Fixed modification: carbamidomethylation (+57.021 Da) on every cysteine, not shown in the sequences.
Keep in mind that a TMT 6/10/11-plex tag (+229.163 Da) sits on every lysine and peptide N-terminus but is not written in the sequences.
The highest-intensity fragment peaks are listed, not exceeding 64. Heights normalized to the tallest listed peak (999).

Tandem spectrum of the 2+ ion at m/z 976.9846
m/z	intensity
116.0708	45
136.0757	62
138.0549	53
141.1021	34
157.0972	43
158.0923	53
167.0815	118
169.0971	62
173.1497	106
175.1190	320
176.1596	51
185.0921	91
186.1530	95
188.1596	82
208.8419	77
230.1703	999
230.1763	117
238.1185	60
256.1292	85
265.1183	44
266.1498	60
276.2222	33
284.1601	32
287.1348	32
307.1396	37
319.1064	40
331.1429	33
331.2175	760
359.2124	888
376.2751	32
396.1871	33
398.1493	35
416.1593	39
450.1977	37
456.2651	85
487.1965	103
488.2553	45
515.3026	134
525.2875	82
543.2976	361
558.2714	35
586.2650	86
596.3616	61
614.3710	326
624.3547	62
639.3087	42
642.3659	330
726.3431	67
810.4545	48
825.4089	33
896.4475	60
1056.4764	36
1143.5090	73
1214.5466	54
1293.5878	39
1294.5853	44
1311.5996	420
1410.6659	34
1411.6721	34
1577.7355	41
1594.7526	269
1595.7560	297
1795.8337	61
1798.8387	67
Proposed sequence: EPSVPASCAVSATYER, probability 99%
PTMs: only the fixed ones
Chemical formula: C80[13C]4H134N21[15N]O29S
Calculated monoisotopic mass: 1951.9512 Da
Precursor mass error: +1.7 ppm
Explained intensity: 87%
Bonds covered: 12 of 15
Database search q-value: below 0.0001
Peak labels: 175.1190 -> y1 +R | 639.3087 -> y5 | 726.3431 -> y6 +S | 825.4089 -> y7 +V | 896.4475 -> y8 +A | 1056.4764 -> y9 +C | 1143.5090 -> y10 +S | 1214.5466 -> y11 +A | 1311.5996 -> y12 +P | 1410.6659 -> y13 +V | 1594.7526 -> y15 +PS | 359.2124 -> b1 +E | 456.2651 -> b2 +P | 543.2976 -> b3 +S | 642.3659 -> b4 +V | 810.4545 -> b6 +PA | 158.0923 -> y1-NH3 | 287.1348 -> y2-NH3 | 450.1977 -> y3-NH3 | 1293.5878 -> y12-H2O | 1577.7355 -> y15-NH3 | 525.2875 -> b3-H2O | 624.3547 -> b4-H2O | 331.2175 -> a1 | 515.3026 -> a3 | 614.3710 -> a4 | 141.1021 -> internal PA-CO | 157.0972 -> internal PS-CO | 167.0815 -> internal PS-H2O | 169.0971 -> internal PA | 185.0921 -> internal PS | 238.1185 -> internal PAS-H2O | 256.1292 -> internal PAS | 265.1183 -> internal TY | 266.1498 -> internal PSV-H2O | 284.1601 -> internal PSV | 319.1064 -> internal ASC | 331.1429 -> internal CAV | 416.1593 -> internal PASC | 487.1965 -> internal PASCA | 586.2650 -> internal PASCAV | 136.0757 -> Y immonium | 230.1703 -> cleaved tag | 1294.5853 -> y12-H2O 13C | 1411.6721 -> y13 13C | 1595.7560 -> y15 13C

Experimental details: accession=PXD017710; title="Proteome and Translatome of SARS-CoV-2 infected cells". The sample is from Homo sapiens. Digestion: trypsin. Spectra were acquired by HCD fragmentation; the instrument was Q Exactive HF.